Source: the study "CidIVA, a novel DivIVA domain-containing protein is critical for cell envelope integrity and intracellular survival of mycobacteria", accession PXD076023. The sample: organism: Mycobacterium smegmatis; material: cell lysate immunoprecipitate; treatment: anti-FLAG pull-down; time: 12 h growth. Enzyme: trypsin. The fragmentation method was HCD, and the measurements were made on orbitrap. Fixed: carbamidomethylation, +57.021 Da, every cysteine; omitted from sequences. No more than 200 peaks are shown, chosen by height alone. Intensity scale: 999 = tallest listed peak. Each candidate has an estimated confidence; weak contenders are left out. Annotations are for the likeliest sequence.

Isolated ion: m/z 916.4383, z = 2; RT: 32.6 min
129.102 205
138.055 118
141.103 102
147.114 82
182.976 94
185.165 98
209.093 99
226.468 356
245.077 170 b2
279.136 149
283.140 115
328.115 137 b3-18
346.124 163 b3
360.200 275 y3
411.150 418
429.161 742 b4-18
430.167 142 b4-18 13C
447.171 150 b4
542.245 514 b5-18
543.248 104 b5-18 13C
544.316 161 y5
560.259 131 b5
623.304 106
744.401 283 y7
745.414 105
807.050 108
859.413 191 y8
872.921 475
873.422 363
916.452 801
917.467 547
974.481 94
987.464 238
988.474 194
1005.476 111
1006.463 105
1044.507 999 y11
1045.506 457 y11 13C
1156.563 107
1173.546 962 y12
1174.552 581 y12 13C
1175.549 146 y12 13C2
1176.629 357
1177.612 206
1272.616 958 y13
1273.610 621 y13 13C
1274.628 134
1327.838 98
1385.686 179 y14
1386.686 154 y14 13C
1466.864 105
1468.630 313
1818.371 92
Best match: DETTIVEGAGDAEAIQGR (prob. 0.99)
PTMs: none | Molecular formula: C74H122N22O32 | Theoretical neutral mass: 1830.8595 Da | Error: +1.4 ppm | Matched intensity: 56% | Cleavages seen: 10 of 17 | Measured neutral mass: 1830.862 Da | Order not shown by the fragments: D1-E2, G8-G10, A12-E13, A14-I15, Q16-R18